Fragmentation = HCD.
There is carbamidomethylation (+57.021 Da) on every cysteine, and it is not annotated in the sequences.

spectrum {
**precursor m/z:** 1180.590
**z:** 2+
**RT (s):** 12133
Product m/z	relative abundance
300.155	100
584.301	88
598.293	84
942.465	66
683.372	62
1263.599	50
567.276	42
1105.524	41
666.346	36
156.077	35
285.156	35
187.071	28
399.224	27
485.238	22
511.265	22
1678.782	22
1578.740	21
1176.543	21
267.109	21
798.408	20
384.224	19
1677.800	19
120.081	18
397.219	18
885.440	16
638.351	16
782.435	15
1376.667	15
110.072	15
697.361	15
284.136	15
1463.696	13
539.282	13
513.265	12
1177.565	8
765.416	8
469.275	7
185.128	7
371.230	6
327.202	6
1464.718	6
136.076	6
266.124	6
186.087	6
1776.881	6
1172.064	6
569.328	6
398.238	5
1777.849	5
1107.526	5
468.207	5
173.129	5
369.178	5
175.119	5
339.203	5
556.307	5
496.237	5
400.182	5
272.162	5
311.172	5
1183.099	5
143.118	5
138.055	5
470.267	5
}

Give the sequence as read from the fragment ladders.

Neutral mass 2359.165 Da (precursor m/z 1180.590, 2+).

Series: y; read from: C-terminus; start: water plus a proton (19.018):
y1 156.077: +137.059 = H
y2 284.136: +128.059 = Q
y3 397.219: +113.083 = L/I
y4 511.265: +114.046 = N
y5 598.293: +87.028 = S
y6 697.361: +99.068 = V
y7 798.408: +101.047 = T
y8 885.440: +87.032 = S
y9 942.465: +57.025 = G
y10 1105.524: +163.059 = Y
y11 1176.543: +71.019 = A
y13 1376.667: +200.124 = a gap (could be L/I + S, or T + V, in either order)
y14 1463.696: +87.029 = S
y15 1578.740: +115.044 = D
y16 1677.800: +99.060 = V
y17 1776.881: +99.081 = V
Last y -> MH+ (whole peptide): 583.29 = a stretch of undetermined residues

Starting from a proton (1.007), the b series reads from the N-terminus:
b(n) 187.071: +186.064 = a gap (could be W, or A + D, or E + G, in either order)
b(n) 300.155: +113.084 = L/I
b(n) 399.224: +99.069 = V
b(n) 513.265: +114.041 = N
b(n) 584.301: +71.036 = A
b(n) 683.372: +99.071 = V
b(n) 782.435: +99.063 = V

Together the steps give {186.064}LVNAVVDS{200.124}AYGSTVSNLQH, with each open stretch written as its mass. Leu and Ile weigh the same, so both are written L.

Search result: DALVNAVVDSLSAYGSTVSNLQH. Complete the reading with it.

186.064: DA, 186.064 by calculation
200.124: LS, 200.116 by calculation
Calculated mass 2359.166 Da; observed 2359.165 Da.

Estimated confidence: 0.99
Ion assignments: y_1 = 156.077 | y_2 = 284.136 | y_3 = 397.219 | y_4 = 511.265 | y_5 = 598.293 | y_6 = 697.361 | y_7 = 798.408 | y_8 = 885.440 | y_9 = 942.465 | y_10 = 1105.524 | y_11 = 1176.543 | y_12 = 1263.599 | y_13 = 1376.667 | y_14 = 1463.696 | y_15 = 1578.740 | y_16 = 1677.800 | y_17 = 1776.881 | b_2 = 187.071 | b_3 = 300.155 | b_4 = 399.224 | b_5 = 513.265 | b_6 = 584.301 | b_7 = 683.372 | b_8 = 782.435 | y_2-H2O = 266.124 | y_2-NH3 = 267.109 | b_5-NH3 = 496.237 | b_6-NH3 = 567.276 | b_7-NH3 = 666.346 | b_8-NH3 = 765.416 | a_3 = 272.162 | a_4 = 371.230 | a_6 = 556.307 | precursor-NH3(2+) = 1172.064 | AL internal = 185.128 | NA internal = 186.087 | VNA internal = 285.156 | LVN internal = 327.202 | VNAV internal = 384.224 | ALVN internal = 398.238 | immonium H = 110.072 | immonium Y = 136.076